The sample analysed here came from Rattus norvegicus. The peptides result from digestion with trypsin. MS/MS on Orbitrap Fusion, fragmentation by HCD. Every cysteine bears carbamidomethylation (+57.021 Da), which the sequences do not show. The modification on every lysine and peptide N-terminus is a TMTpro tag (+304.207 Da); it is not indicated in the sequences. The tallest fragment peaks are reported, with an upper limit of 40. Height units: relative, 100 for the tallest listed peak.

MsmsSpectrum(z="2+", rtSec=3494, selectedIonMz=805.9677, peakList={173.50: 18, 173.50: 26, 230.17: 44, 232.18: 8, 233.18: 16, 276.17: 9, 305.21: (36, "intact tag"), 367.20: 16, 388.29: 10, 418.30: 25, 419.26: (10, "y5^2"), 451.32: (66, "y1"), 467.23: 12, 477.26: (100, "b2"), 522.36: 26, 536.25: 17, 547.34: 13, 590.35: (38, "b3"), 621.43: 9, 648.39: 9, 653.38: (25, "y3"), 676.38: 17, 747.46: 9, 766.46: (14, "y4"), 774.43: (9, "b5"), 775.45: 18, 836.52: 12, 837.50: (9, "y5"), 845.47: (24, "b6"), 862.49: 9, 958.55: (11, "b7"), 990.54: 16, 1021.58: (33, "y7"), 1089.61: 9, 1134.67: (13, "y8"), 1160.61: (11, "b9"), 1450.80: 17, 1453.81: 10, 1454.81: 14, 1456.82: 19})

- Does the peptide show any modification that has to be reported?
  None.

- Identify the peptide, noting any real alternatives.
  #1 GDLPSALSDK: 0.99

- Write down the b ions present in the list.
  b2, b3, b5, b6, b7 and b9.

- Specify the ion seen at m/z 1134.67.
  Peak m/z 1134.67 -> y8: the last 8 residues (LPSALSDK), charge 1+.

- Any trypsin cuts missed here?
  The peptide contains none.